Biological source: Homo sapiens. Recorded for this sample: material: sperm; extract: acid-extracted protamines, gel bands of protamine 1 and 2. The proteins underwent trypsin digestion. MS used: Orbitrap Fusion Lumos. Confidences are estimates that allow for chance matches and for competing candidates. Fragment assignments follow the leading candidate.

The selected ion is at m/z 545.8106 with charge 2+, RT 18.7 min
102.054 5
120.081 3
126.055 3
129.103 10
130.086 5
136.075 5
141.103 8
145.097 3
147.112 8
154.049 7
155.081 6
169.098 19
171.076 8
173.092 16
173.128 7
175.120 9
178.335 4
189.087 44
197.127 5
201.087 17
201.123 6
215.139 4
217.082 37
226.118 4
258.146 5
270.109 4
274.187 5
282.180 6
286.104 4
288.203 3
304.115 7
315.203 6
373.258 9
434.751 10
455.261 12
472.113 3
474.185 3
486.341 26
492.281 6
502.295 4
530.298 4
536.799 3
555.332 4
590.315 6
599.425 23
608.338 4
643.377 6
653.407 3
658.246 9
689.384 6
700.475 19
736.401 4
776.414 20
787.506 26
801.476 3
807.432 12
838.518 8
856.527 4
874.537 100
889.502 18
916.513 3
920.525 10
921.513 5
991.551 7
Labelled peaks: 175.120 = y1+ | 274.187 = y2+ | 373.258 = y3+ | 486.341 = y4+ | 599.425 = y5+ | 700.475 = y6+ | 787.506 = y7+ | 874.537 = y8+ | 502.295 = y9++ | 217.082 = b2+ | 304.115 = b3+ | 856.527 = y8-H2O+ | 286.104 = b3-H2O+ | 474.185 = b5-H2O+ | 189.087 = a2+ | 197.127 = int. TI-H2O | 215.139 = int. TI | 102.054 = immonium E
Candidate peptides:
#1 SESSTILVVR (confidence 0.99)
Theoretical neutral mass: 1089.6030 Da
Matched intensity: 51%
Bond coverage: 9 of 9
Measured neutral mass: 1089.607 Da
Termini: one end was not made by the enzyme
Order not shown by the fragments: none